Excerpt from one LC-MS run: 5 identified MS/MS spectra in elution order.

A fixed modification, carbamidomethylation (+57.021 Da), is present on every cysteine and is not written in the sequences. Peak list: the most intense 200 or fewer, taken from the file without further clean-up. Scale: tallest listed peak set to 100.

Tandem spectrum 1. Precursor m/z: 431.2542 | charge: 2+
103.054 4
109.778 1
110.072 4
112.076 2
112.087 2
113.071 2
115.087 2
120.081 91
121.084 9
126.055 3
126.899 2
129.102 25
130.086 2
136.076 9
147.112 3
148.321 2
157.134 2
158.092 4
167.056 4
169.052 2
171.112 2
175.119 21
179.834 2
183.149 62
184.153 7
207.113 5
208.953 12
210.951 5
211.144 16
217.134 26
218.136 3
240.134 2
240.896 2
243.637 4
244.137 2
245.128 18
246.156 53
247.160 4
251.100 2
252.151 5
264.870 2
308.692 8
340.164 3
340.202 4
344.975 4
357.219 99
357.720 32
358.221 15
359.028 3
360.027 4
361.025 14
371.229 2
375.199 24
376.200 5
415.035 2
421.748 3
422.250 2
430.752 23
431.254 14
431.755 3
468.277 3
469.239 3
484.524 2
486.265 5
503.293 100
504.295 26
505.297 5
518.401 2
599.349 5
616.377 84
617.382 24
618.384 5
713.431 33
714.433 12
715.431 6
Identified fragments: 175.12 is y1 +R | 246.16 is y2 +A | 375.20 is y3 +E | 503.29 is y4 +K | 252.15 is y4²⁺ | 616.38 is y5 +I | 308.69 is y5²⁺ | 713.43 is y6 +P | 357.22 is y6²⁺ | 245.13 is b2 +FP | 158.09 is y1-NH3 | 486.27 is y4-NH3 | 243.64 is y4-NH3²⁺ | 599.35 is y5-NH3 | 340.20 is b3-H2O | 217.13 is a2 | 421.75 is prec-H2O²⁺ | 430.75 is prec²⁺ | 183.15 is internal PI-CO | 211.14 is internal PI | 371.23 is internal IKE | 112.09 is Imm-R-NH3 | 120.08 is Imm-F | 121.08 is Imm-F iso1 | 184.15 is internal PI-CO iso1 | 218.14 is a2 iso1 | 244.14 is y4-NH3²⁺ iso1 | 247.16 is y2 iso1 | 357.72 is y6²⁺ iso1 | 358.22 is y6²⁺ iso2 | 376.20 is y3 iso1 | 422.25 is prec-H2O²⁺ iso1 | 431.25 is prec²⁺ iso1 | 431.76 is prec²⁺ iso2 | 504.30 is y4 iso1 | 505.30 is y4 iso2 | 617.38 is y5 iso1 | 618.38 is y5 iso2 | 714.43 is y6 iso1 | 715.43 is y6 iso2
Top candidate: FPIKEAR selected as M+1
Posterior probability: 0.99

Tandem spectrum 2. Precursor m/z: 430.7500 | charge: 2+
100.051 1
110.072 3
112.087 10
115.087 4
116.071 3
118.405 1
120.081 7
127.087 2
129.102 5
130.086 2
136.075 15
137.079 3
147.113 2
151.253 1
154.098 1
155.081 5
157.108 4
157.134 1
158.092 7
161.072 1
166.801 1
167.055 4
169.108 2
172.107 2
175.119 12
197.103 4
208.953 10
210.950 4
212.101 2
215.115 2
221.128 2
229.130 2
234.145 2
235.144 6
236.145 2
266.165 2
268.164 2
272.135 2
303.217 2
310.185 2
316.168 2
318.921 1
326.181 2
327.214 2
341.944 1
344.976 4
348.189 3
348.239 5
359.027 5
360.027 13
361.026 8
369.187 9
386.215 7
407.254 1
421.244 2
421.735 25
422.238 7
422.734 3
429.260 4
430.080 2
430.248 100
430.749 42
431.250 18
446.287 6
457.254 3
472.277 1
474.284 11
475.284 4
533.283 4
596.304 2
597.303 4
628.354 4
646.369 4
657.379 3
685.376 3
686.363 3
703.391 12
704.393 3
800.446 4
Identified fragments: 175.12 is y1 +R | 386.22 is y4 +PGG | 533.28 is y5 +F | 646.37 is y6 +L | 703.39 is y7 +G | 327.21 is b3 +RGL | 474.28 is b4 +F | 628.35 is b6 +PG | 685.38 is b7 +G | 157.11 is y1-H2O | 158.09 is y1-NH3 | 215.12 is y2-NH3 | 272.14 is y3-NH3 | 369.19 is y4-NH3 | 686.36 is y7-NH3 | 197.10 is b2-NH3 | 310.19 is b3-NH3 | 457.25 is b4-NH3 | 229.13 is b4-NH3²⁺ | 446.29 is a4 | 657.38 is a7 | 421.24 is prec-H2O²⁺ | 421.74 is prec-NH3²⁺ | 430.25 is prec²⁺ | 127.09 is internal PG-CO | 155.08 is internal PG | 212.10 is internal PGG | 112.09 is Imm-R-NH3 | 120.08 is Imm-F | 422.24 is prec-NH3²⁺ iso1 | 430.75 is prec²⁺ iso1 | 431.25 is prec²⁺ iso2 | 475.28 is b4 iso1 | 704.39 is y7 iso1
Top candidate: RGLFPGGR selected as M+1
Posterior probability: 0.99

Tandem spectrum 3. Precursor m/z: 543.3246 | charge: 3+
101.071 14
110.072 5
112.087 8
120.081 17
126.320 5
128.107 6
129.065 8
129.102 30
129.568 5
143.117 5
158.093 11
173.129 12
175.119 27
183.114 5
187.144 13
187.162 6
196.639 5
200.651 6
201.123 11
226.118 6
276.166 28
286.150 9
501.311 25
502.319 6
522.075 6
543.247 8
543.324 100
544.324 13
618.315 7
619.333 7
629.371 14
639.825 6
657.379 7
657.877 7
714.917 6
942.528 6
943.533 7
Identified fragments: 175.12 is y1 +R | 501.31 is y5 | 629.37 is y6 +Q | 942.53 is y9 +EAI | 657.38 is y12²⁺ +DKK | 201.12 is b2 +VT | 158.09 is y1-NH3 | 183.11 is b2-H2O | 173.13 is a2 | 101.07 is Imm-Q | 112.09 is Imm-R-NH3 | 502.32 is y5 iso1 | 657.88 is y12²⁺ iso1 | 943.53 is y9 iso1
Top candidate: VTLDKKEAIQGGIVR selected as M+1
Posterior probability: 0.90

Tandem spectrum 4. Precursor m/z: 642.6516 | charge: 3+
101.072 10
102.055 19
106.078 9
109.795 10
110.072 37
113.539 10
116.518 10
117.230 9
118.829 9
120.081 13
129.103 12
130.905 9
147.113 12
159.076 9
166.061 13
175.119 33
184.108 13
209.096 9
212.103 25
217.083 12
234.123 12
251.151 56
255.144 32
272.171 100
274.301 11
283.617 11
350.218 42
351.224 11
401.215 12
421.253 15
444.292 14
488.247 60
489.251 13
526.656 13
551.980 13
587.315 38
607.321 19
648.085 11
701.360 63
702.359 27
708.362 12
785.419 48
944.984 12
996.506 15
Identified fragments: 175.12 is y1 +R | 272.17 is y2 +P | 401.22 is y3 +E | 488.25 is y4 +S | 587.32 is y5 +V | 701.36 is y6 +N | 251.15 is b2 +IH | 350.22 is b3 +V | 421.25 is b4 +A | 607.32 is b6 +GE | 708.36 is b7 +T | 255.14 is y2-NH3 | 217.08 is internal TD | 102.06 is Imm-E | 110.07 is Imm-H | 351.22 is b3 iso1 | 489.25 is y4 iso1 | 702.36 is y6 iso1
Top candidate: IHVAGETDSSNLNVSEPR selected as M+1
Posterior probability: 0.99

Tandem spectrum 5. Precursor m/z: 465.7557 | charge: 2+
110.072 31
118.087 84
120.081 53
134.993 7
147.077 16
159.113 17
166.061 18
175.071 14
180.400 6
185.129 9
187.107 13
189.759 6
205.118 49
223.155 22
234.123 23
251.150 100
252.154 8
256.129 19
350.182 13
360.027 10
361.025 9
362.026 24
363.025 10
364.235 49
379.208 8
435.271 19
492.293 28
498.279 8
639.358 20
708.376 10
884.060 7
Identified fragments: 118.09 is y1 +V | 205.12 is y2 +S | 251.15 is b2 +LH | 364.24 is b3 +L | 435.27 is b4 +A | 492.29 is b5 +G | 639.36 is b6 +F | 187.11 is y2-H2O | 708.38 is b7-H2O | 223.16 is a2 | 147.08 is internal SS-CO | 175.07 is internal SS | 185.13 is internal LA | 379.21 is internal HLAG | 110.07 is Imm-H | 120.08 is Imm-F | 252.15 is b2 iso1
Top candidate: LHLAGFSSV
Posterior probability: 0.99

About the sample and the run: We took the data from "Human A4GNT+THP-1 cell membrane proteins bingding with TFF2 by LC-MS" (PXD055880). Sample species: Homo sapiens. The study sought membrane proteins of THP-1 cells that bind TFF2, comparing control cells with cells expressing A4GNT. Cells were incubated with Flag-tagged TFF2, and bound proteins were pulled down with Flag beads and separated by SDS-PAGE. A differential silver-stained band was excised and identified by LC-MS. Experimental condition: strain: THP-1; treatment: pull-down with TFF2-3xFlag bait; extract: Flag co-immunoprecipitation, excised SDS-PAGE band. Proteins were digested with trypsin. Fragmentation was carried out by HCD, with Q Exactive HF as the instrument.